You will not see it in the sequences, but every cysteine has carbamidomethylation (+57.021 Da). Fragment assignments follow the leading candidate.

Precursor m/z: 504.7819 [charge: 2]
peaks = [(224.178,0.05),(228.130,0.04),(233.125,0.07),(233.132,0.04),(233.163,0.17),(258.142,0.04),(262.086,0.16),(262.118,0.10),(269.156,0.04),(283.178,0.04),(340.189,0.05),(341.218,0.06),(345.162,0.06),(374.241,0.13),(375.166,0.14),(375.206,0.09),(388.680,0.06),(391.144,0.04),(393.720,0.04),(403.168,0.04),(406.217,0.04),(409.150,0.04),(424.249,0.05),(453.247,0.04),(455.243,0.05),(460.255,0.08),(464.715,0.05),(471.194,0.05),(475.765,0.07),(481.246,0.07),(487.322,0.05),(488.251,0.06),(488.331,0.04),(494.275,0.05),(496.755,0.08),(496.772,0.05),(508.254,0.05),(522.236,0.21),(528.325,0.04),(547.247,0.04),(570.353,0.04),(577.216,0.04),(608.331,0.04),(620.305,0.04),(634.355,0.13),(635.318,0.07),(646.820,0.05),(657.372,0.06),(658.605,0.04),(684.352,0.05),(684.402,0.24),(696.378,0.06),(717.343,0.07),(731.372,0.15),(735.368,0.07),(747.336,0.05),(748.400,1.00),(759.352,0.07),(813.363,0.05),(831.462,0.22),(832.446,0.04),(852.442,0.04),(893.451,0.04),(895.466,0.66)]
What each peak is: 748.40 [b6], 895.47 [y7], 684.40 [y6-64], 831.46 [y7-64], 522.24 [b4], 233.16 [a2], 262.09 [int NM[Oxidation]], 731.37 [b6-17], 375.17 [int NM[Oxidation]I], 374.24 [y3], 634.36 [y5], 262.12 [int FN], 375.21 [b3], 635.32 [b5], 341.22 [int ILN], 488.25 [int NM[Oxidation]IL], 487.32 [y4], 409.15 [int FNM[Oxidation]]
First choice: IFNM[Oxidation]ILNK (99%)
Mods: oxidation on M4
Chemical formula: C46H77N11O12S
Monoisotopic mass: 1007.5474 Da
Error: +1.8 ppm
Explained intensity: 62%
Species: Saccharomyces cerevisiae

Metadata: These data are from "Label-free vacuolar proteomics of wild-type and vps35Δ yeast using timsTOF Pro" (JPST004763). Source organism: Saccharomyces cerevisiae. Sample details: strain: BY4741; material: isolated vacuoles; genotype: wild type; time: stationary phase. The peptides come from proteins digested with trypsin. Spectra from timsTOF Pro.